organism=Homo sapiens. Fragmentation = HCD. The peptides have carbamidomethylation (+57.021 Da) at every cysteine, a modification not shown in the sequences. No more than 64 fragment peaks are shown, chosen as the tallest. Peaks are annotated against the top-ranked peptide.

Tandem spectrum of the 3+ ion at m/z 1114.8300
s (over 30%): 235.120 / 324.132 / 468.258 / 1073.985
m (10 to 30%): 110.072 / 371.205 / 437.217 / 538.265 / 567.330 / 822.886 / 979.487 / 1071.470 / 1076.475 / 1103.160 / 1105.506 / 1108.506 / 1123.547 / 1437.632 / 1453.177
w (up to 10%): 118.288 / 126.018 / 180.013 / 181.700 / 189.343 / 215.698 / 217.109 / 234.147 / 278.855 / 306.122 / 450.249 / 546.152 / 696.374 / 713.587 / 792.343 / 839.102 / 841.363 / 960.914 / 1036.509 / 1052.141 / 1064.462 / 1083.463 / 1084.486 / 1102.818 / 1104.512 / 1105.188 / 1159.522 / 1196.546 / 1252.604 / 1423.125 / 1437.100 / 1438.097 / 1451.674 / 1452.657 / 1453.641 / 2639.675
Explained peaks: 234.147 y2, 371.205 y3, 468.258 y4, 567.330 y5, 696.374 y6, 979.487 y9, 1036.509 y10, 1123.547 y11, 1252.604 y12, 1452.657 y14, 1159.522 y22++, 1438.097 b28++, 450.249 y4-H2O, 1105.506 y11-H2O, 110.072 imm H
Candidates:
  AHLTCEAGQGIPEGTCHAAQ[Deamidated]ESGPGEEVPHSK (55%)
  AHLTCEAGQGIPEGTCHAAQESGPGEEVPHSK with an M+1 precursor (20%)
  AHLTCEAGQ[Deamidated]GIPEGTCHAAQESGPGEEVPHSK (15%)
Protein match: KN motif and ankyrin repeat domain-containing protein 4 (KANK4, Q5T7N3) | Location: 710-741 | Protein's organism: Homo sapiens